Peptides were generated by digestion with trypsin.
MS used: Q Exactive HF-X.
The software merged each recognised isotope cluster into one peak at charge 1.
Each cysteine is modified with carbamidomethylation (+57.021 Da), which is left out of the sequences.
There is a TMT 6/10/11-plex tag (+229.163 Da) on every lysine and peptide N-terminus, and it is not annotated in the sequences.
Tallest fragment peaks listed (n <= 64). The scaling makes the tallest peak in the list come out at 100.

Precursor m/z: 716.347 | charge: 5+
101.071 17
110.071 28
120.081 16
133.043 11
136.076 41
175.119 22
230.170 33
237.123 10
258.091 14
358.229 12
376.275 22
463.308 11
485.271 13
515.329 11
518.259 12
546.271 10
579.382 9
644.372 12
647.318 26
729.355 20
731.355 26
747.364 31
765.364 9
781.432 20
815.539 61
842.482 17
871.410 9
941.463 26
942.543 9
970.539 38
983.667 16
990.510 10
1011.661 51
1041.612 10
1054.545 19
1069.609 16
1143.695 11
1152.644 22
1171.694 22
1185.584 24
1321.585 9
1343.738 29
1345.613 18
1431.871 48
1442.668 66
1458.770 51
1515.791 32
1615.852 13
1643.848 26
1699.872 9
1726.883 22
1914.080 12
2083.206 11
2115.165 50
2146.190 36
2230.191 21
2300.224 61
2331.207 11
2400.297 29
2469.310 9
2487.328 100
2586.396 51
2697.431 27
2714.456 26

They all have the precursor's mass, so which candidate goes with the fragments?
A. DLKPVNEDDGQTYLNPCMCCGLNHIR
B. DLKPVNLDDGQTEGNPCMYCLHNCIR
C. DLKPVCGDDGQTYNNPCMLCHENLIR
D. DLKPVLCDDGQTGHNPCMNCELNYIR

Answer: C (DLKPVCGDDGQTYNNPCMLCHENLIR).

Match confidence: 99%
Assigned peaks:
- 101.071: Imm-Q
- 110.071: Imm-H
- 133.043: Imm-C(cam)
- 136.076: Imm-Y
- 175.119: y1
- 230.170: whole tag
- 515.329: y4
- 644.372: y5
- 781.432: y6
- 815.539: b3
- 941.463: y7
- 983.667: a5
- 1011.661: b5
- 1054.545: y8
- 1143.695: a6
- 1171.694: b6
- 1185.584: y9
- 1343.738: b8
- 1345.613: y10
- 1442.668: y11
- 1458.770: b9
- 1515.791: b10
- 1615.852: a11
- 1643.848: b11
- 1726.883: b12-H2O